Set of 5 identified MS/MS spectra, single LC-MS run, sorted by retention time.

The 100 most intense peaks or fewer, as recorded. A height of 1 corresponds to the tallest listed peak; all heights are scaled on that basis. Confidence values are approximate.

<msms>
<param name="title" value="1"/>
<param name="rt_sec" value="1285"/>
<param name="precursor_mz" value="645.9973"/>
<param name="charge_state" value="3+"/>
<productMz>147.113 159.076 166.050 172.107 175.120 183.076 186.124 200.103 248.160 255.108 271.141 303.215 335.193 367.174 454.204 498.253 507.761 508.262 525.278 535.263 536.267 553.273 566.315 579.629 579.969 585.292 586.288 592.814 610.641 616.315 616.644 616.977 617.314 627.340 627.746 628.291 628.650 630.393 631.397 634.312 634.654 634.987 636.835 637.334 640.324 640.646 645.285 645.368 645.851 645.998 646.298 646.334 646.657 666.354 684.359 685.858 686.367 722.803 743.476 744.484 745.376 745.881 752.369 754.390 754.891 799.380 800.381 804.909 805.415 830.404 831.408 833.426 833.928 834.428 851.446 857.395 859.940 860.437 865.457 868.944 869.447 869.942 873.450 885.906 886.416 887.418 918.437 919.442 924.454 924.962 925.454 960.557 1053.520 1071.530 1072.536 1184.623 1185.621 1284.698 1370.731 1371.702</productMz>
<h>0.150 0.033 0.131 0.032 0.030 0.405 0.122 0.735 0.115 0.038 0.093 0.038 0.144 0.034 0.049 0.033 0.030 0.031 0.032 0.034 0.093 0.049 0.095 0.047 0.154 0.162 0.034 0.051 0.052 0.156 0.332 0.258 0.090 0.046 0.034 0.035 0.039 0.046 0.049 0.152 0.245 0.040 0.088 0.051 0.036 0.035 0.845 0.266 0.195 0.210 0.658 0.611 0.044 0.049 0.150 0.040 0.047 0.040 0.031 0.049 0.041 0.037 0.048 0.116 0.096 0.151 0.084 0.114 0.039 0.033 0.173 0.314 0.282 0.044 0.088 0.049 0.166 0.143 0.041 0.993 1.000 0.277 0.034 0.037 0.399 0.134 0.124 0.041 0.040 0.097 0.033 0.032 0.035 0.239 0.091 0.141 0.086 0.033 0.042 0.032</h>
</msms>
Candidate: AQAGTHSVLGKSDVSYSTK
Confidence in the match: 99%
Could also be: nothing close
What each peak is:
y1: 147.113
y2: 248.160
y3: 335.193
y4: 498.253
y5: 585.292
y6: 684.359
y7: 799.380
y8: 886.416
y9²⁺: 507.761
y10: 1071.530
y10²⁺: 536.267
y11: 1184.623
y11²⁺: 592.814
y13: 1370.731
y13²⁺: 685.858
y14²⁺: 754.390
y15²⁺: 804.909
y16²⁺: 833.426
y17²⁺: 868.944
y17³⁺: 579.629
b2: 200.103
b3: 271.141
b8: 752.369
b9: 865.457
y6-H2O: 666.354
y10-H2O: 1053.520
y14-H2O²⁺: 745.376
y17-H2O²⁺: 859.940
y18-NH3²⁺: 924.454
b2-NH3: 183.076
a2: 172.107
precursor-NH3³⁺: 640.324
precursor³⁺: 645.998
GT internal: 159.076
GK internal: 186.124
AGTH internal: 367.174
y9²⁺ isotope: 508.262
y14-H2O²⁺ isotope: 745.881
y14²⁺ isotope: 754.891
y7 isotope: 800.381
y15²⁺ isotope: 805.415
y16²⁺ isotope: 833.928
y16²⁺ 2nd isotope: 834.428
y17-H2O²⁺ isotope: 860.437
y17²⁺ isotope: 869.447
y17²⁺ 2nd isotope: 869.942
y8 isotope: 887.418
y10 isotope: 1072.536
y11 isotope: 1185.621

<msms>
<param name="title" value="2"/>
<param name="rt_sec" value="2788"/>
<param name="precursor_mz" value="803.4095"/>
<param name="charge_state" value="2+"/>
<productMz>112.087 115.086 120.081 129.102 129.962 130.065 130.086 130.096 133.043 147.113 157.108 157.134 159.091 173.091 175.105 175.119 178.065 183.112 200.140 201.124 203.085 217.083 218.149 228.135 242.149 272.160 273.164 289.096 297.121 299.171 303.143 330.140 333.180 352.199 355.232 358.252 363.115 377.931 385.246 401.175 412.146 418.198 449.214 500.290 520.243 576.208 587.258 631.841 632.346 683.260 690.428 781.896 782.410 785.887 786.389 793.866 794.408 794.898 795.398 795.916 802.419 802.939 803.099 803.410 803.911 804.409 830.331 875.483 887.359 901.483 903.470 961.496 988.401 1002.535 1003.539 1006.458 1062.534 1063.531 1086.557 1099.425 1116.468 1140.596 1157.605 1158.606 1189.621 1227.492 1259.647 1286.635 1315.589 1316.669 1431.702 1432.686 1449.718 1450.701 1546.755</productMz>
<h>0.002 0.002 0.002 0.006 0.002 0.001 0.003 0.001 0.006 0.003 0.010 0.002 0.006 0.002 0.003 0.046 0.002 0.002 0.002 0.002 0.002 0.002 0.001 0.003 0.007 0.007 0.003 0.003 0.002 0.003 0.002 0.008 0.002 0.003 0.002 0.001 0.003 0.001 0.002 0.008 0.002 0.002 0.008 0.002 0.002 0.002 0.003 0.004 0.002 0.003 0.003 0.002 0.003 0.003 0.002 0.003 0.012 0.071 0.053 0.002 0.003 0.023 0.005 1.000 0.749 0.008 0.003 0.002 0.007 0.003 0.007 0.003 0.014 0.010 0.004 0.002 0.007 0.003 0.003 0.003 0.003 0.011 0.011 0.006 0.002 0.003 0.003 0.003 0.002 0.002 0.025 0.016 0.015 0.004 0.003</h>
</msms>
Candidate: RYEAGQVVVWAGDR
Confidence in the match: 99%
Could also be: nothing close
What each peak is:
y1: 175.119
y4: 418.198
y8: 901.483
y10: 1086.557
y11: 1157.605
y12: 1286.635
y13: 1449.718
b3: 449.214
b4: 520.243
b8: 903.470
b9: 1002.535
b11: 1259.647
b12: 1316.669
b13: 1431.702
y1-H2O: 157.108
y3-NH3: 330.140
y4-NH3: 401.175
y5-NH3: 587.258
y11-NH3: 1140.596
y13-NH3: 1432.686
b2-NH3: 303.143
precursor-H2O²⁺: 794.408
precursor-NH3²⁺: 794.898
precursor²⁺: 803.410
QV-CO internal: 200.140
QV internal: 228.135
R-NH3 immonium: 112.087
W immonium: 159.091
precursor-NH3²⁺ isotope: 795.398
precursor²⁺ isotope: 803.911
precursor²⁺ 2nd isotope: 804.409
b9 isotope: 1003.539
y11 isotope: 1158.606

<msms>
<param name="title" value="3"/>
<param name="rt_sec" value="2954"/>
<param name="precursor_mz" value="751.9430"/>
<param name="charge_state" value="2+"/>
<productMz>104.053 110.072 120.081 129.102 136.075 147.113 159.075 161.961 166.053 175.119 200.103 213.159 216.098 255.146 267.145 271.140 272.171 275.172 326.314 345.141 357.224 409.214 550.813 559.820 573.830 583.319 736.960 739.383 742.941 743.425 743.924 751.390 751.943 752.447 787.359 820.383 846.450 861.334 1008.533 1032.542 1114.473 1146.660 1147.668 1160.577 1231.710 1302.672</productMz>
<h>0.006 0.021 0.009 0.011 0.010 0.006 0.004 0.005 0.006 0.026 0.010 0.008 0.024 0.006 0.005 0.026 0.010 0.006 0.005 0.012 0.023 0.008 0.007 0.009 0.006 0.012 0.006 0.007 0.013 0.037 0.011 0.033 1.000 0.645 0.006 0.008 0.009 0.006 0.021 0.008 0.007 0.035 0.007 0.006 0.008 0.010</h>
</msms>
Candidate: ISRPEHLLTALPR
Confidence in the match: 90%
Could also be: nothing close
What each peak is:
y1: 175.119
y2: 272.171
y10: 1146.660
y10²⁺: 573.830
b3: 357.224
b5: 583.319
b10²⁺: 559.820
b11: 1231.710
y2-NH3: 255.146
b10-H2O²⁺: 550.813
precursor-H2O²⁺: 742.941
precursor-NH3²⁺: 743.425
precursor²⁺: 751.943
H immonium: 110.072
precursor-NH3²⁺ isotope: 743.924
precursor²⁺ isotope: 752.447
y10 isotope: 1147.668

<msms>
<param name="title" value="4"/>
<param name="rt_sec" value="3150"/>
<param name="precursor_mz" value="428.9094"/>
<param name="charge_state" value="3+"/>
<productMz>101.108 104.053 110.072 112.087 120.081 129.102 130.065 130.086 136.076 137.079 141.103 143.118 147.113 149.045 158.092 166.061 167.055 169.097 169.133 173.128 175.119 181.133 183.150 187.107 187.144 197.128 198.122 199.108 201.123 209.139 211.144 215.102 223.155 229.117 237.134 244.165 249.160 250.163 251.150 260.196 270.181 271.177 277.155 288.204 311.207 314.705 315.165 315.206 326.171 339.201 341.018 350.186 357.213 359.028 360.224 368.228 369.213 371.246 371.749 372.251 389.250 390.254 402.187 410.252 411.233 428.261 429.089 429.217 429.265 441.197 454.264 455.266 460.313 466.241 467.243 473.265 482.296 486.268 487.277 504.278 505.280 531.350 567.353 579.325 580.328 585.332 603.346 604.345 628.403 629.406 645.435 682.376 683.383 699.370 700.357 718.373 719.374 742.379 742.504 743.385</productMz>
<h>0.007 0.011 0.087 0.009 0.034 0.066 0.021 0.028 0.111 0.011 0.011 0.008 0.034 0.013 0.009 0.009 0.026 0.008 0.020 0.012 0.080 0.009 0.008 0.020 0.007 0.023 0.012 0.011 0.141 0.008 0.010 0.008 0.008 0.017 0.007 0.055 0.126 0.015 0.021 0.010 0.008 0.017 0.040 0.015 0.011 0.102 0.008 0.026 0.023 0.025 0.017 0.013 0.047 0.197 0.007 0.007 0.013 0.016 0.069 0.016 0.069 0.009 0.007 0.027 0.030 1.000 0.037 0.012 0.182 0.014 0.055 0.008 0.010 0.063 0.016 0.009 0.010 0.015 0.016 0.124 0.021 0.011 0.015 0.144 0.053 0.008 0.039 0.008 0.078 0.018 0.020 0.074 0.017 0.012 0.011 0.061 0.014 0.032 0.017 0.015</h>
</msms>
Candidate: KIDPLDVDTLR
Confidence in the match: 99%
Could also be: nothing close
What each peak is:
y1: 175.119
y2: 288.204
y3: 389.250
y4: 504.278
y5: 603.346
y6: 718.373
b3: 357.213
b4: 454.264
b5: 567.353
b6: 682.376
y1-NH3: 158.092
y2-NH3: 271.177
y4-H2O: 486.268
y5-H2O: 585.332
y6-H2O: 700.357
b3-H2O: 339.201
a1: 101.108
IDP internal: 326.171
DPLD internal: 441.197
R-NH3 immonium: 112.087
y3 isotope: 390.254
b4 isotope: 455.266
y4 isotope: 505.280
y5 isotope: 604.345
b6 isotope: 683.383
y6 isotope: 719.374

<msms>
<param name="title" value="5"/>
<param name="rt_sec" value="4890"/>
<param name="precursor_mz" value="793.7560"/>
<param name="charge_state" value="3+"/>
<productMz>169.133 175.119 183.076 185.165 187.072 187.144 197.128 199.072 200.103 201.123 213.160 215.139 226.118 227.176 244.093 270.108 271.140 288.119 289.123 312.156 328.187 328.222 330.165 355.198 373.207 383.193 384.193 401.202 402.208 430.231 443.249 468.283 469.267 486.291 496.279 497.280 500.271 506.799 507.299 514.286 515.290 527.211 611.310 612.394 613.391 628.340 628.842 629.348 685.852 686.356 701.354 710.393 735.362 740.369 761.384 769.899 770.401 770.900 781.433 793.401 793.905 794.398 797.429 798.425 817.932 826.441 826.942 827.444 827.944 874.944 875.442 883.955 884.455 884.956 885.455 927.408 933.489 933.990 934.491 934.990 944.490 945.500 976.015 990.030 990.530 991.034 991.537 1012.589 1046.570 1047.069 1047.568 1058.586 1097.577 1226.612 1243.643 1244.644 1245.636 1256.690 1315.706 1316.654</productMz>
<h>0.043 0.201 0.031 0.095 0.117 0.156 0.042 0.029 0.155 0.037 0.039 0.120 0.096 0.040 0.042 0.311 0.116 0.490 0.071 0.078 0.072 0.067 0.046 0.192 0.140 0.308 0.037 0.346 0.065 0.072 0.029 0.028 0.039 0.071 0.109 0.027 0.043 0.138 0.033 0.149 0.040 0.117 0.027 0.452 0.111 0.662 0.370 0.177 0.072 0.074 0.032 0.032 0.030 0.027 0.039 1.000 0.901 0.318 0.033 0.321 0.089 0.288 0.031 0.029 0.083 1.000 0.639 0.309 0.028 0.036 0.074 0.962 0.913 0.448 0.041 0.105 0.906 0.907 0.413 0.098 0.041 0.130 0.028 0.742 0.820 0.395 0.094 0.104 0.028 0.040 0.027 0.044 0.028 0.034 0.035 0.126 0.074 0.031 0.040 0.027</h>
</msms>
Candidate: ADTILVDLPADGADVVSDAPLRR
Confidence in the match: 99%
Could also be: nothing close
What each peak is:
y1: 175.119
y5: 612.394
y9: 1012.589
y9²⁺: 506.799
y12²⁺: 628.340
y13²⁺: 685.852
y15²⁺: 769.899
y16²⁺: 826.441
y17²⁺: 883.955
y18²⁺: 933.489
y19²⁺: 990.030
y20²⁺: 1046.570
b2: 187.072
b3: 288.119
b4: 401.202
b5: 514.286
y6-NH3: 710.393
y7-NH3: 797.429
y15-NH3²⁺: 761.384
y16-NH3²⁺: 817.932
y17-H2O²⁺: 874.944
y17-NH3²⁺: 875.442
b3-H2O: 270.108
b4-H2O: 383.193
b5-H2O: 496.279
a4: 373.207
a5: 486.291
LV-CO internal: 185.165
TI-CO internal: 187.144
TI-H2O internal: 197.128
LV internal: 213.160
TI internal: 215.139
IL internal: 227.176
ADG internal: 244.093
DTI-H2O internal: 312.156
LVD internal: 328.187
TIL internal: 328.222
DTI internal: 330.165
DTIL internal: 443.249
PADGAD internal: 527.211
b3 isotope: 289.123
b4-H2O isotope: 384.193
b4 isotope: 402.208
b5-H2O isotope: 497.280
y9²⁺ isotope: 507.299
b5 isotope: 515.290
y12²⁺ isotope: 628.842
y12²⁺ 2nd isotope: 629.348
y13²⁺ isotope: 686.356
y15²⁺ isotope: 770.401
y15²⁺ 2nd isotope: 770.900
y7-NH3 isotope: 798.425
y16²⁺ isotope: 826.942
y16²⁺ 2nd isotope: 827.444
y16²⁺ 3rd isotope: 827.944
y17²⁺ isotope: 884.455
y17²⁺ 2nd isotope: 884.956
y17²⁺ 3rd isotope: 885.455
y18²⁺ isotope: 933.990
y18²⁺ 2nd isotope: 934.491
y18²⁺ 3rd isotope: 934.990
y19²⁺ isotope: 990.530
y19²⁺ 2nd isotope: 991.034
y19²⁺ 3rd isotope: 991.537
y20²⁺ isotope: 1047.069
y20²⁺ 2nd isotope: 1047.568

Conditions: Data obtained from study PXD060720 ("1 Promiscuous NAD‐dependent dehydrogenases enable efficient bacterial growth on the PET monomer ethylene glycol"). Source species: Paracoccus denitrificans SD1. Conditions of this sample: material: cells. enzyme=trypsin. These are HCD spectra acquired on Orbitrap Exploris 480.